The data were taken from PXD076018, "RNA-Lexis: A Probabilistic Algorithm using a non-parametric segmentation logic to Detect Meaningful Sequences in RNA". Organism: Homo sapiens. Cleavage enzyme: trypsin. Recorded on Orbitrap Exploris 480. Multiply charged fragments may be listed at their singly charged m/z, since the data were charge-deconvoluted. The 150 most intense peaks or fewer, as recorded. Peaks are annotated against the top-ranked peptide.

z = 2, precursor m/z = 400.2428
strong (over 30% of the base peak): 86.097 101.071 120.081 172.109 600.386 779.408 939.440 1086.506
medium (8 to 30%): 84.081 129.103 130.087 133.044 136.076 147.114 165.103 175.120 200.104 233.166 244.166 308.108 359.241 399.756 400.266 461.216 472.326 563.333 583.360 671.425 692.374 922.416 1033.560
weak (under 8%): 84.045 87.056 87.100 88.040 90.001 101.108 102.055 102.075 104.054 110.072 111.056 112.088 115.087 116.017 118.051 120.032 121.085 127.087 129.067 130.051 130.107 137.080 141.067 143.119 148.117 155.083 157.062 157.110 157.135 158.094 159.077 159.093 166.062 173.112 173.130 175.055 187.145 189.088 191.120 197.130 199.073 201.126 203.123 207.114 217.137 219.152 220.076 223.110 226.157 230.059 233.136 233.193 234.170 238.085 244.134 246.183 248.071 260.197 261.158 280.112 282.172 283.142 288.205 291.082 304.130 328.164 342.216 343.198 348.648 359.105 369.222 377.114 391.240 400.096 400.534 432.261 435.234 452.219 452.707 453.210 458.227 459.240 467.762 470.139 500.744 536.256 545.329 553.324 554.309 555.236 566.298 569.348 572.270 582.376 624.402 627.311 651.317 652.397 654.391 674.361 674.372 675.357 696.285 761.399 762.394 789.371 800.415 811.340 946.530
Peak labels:
y1 +R	175.12
y2 +I	288.21
y3 +A	359.24
y4 +L	472.33
y5 +Q	600.39
y6 +A	671.43
b1 +[Carbamidomethyl]-A	129.07
b2 +A	200.10
b3 +Q	328.16
y1-H2O	157.11
y1-NH3	158.09
y3-NH3	342.22
y5-NH3	583.36
y6-NH3	654.39
a1	101.07
a2	172.11
parent-H2O²⁺	391.24
immonium Q-NH3	84.05
immonium L/I	86.10
immonium R-NH3	112.09
immonium L/I isotope	87.10
a1 isotope	102.08
a2 isotope	173.11
Candidates:
- [Carbamidomethyl]-AAQLAIR (confidence 85%)
Calculated monoisotopic mass: 798.4712 Da; Backbone bonds with an ion: 6 of 6; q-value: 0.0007; Protein: Large ribosomal subunit protein eL32 (RPL32, P62910); Protein positions: 115-121; Observed mass: 798.471 Da